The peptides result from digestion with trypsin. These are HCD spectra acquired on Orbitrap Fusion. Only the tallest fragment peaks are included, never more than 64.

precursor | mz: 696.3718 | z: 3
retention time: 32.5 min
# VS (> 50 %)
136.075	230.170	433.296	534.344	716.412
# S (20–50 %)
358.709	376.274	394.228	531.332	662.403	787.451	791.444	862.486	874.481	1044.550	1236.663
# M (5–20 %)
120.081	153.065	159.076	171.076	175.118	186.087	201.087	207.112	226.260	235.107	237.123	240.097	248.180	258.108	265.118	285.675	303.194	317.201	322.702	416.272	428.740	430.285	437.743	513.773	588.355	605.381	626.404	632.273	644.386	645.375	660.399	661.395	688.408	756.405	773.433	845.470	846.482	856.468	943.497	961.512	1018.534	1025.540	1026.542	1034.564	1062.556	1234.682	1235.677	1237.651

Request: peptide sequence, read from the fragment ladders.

The neutral mass is 2086.094 Da for the 3+ precursor at m/z 696.3718.

y series | from C-terminus | start H2O + H+ (19.018):
y1 376.274: +357.256 = K(+229.16)
y2 433.296: +57.022 = G
y3 534.344: +101.048 = T
y4 662.403: +128.059 = Q
y5 791.444: +129.041 = E
y6 862.486: +71.042 = A
y7 1025.540: +163.054 = Y
Between the last y ion and the whole peptide (MH+): 1061.56 = a gap, not read here

We read the b series from the N-terminus, starting from a proton (1.007):
b1 317.201: +316.194 = S with the terminal +229.16
b2 430.285: +113.084 = L/I
b3 531.332: +101.047 = T
b4 588.355: +57.023 = G
b5 716.412: +128.057 = Q
b6 787.451: +71.039 = A
b7 874.481: +87.030 = S
b8 961.512: +87.031 = S
b9 1062.556: +101.044 = T

(tmt)-SLTGQASSTYAEQTGK(tmt), calculated mass 2086.095 Da, is the peptide that was matched. Telling L from I takes more than these masses.

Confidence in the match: 0.99
Assigned peaks:
376.274 y1 +K(tmt)
433.296 y2 +G
534.344 y3 +T
662.403 y4 +Q
791.444 y5 +E
862.486 y6 +A
1025.540 y7 +Y
317.201 b1 +(tmt)-S
430.285 b2 +L
531.332 b3 +T
588.355 b4 +G
716.412 b5 +Q
787.451 b6 +A
874.481 b7 +S
961.512 b8 +S
1062.556 b9 +T
416.272 y2-NH3
644.386 y4-H2O
645.375 y4-NH3
322.702 y4-H2O++
773.433 y5-H2O
856.468 b7-H2O
943.497 b8-H2O
1044.550 b9-H2O
846.482 a7
1034.564 a9
159.076 int TG
186.087 int GQ
201.087 int AE
207.112 int YA-CO
235.107 int YA
237.123 int TY-CO
240.097 int EQ-H2O
258.108 int EQ
265.118 int TY
136.075 immonium Y
230.170 cleaved tag